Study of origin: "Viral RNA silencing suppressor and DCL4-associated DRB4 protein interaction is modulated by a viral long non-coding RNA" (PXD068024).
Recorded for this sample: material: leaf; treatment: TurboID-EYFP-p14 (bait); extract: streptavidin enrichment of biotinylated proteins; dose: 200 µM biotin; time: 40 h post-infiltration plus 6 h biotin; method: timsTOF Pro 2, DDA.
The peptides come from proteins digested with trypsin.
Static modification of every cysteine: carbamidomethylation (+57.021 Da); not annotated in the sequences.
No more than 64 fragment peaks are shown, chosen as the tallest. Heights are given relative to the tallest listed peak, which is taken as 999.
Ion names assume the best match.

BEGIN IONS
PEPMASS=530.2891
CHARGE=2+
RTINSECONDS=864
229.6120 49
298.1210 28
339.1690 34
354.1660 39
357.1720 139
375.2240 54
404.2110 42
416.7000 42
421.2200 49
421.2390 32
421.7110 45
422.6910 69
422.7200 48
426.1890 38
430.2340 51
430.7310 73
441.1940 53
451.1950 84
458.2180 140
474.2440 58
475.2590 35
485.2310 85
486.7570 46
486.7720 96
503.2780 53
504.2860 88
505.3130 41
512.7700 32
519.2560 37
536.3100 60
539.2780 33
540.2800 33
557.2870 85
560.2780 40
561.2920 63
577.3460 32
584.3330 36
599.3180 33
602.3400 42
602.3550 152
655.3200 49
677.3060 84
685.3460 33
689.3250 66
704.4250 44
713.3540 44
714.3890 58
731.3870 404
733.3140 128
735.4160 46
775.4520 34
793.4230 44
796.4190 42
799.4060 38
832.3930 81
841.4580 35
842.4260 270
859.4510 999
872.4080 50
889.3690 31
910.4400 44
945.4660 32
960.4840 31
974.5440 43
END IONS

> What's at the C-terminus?
Lysine (K)

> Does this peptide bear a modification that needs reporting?
No modifications to list.

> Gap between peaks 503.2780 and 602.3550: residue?
With a residue mass of 99.0684, valine (V) matches the gap of 99.0770.

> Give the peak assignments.
y7	859.4510
y6	731.3870
y7-NH3	842.4260
y5	602.3550
b4	458.2180
y8^2	486.7720
b5	557.2870
int. QEVQ	485.2310
y3	375.2240
y4	503.2780
b4-NH3	441.1940
y7^2	430.2340
y7-H2O^2	421.2200
y7-NH3^2	421.7110
y5-H2O	584.3330
y7-H2O	841.4580
b5-H2O	539.2780
b6	685.3460

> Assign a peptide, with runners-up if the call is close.
1. SLQEVQLDK, 99%

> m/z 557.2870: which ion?
m/z 557.2870 represents b5, namely the first 5 residues (SLQEV), charge 1+.

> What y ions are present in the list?
y3, y4, y5, y6, y7 and y8.

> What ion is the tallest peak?
m/z 859.4510 corresponds to y7, i.e. the last 7 residues (QEVQLDK), charge 1+.